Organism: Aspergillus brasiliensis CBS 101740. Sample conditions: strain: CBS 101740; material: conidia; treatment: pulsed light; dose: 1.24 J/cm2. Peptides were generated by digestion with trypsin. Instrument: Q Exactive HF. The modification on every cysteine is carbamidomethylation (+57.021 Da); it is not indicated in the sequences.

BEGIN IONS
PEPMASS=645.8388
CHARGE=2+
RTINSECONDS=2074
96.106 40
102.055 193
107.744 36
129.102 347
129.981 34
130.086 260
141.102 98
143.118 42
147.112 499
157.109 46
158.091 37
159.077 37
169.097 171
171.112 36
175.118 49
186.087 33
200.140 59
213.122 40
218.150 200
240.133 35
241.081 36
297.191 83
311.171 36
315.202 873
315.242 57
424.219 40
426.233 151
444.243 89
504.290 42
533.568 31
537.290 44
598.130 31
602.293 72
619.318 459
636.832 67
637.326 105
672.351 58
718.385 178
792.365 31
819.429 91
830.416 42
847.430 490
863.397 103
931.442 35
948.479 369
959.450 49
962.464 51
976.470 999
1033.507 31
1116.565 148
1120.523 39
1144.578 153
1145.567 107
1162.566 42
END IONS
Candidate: RFSLDVEEPAK [0.99]
Elemental formula: C57H91N15O19
Calculated monoisotopic mass: 1289.6616 Da
Precursor mass error: +1.1 ppm
Matched intensity: 82%
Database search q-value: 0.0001
From protein: Nephrocystin 3-like N-terminal domain-containing protein (ASPBRDRAFT_162737, A0A1L9U5M6)
Location: 1963-1973
Taxon: Aspergillus brasiliensis
Residues the ladder does not order: R1-L4
Fragment ions:
| m/z | ion |
|---|---|
| 102.055 | Imm-E |
| 129.102 | y1-H2O |
| 130.086 | y1-NH3 |
| 141.102 | internal PA-CO |
| 147.112 | y1 |
| 169.097 | internal PA |
| 200.140 | y2-H2O |
| 218.150 | y2 |
| 297.191 | y3-H2O |
| 315.202 | y3 |
| 424.219 | b7^2 |
| 426.233 | y4-H2O |
| 444.243 | y4 |
| 504.290 | b4 |
| 602.293 | b5-NH3 |
| 619.318 | b5 |
| 636.832 | parent-H2O^2 |
| 637.326 | parent-NH3^2 |
| 672.351 | y6 |
| 718.385 | b6 |
| 819.429 | a7 |
| 847.430 | b7 |
| 948.479 | a8 |
| 959.450 | b8-NH3 |
| 976.470 | b8 |
| 1116.565 | y10-H2O |
Another precursor seems to contribute: GLSAVAQCESLR (2+, m/z 645.83): b2 171.112, y1 175.118, y6 792.365, y7 863.397, y8 962.464, y9 1033.507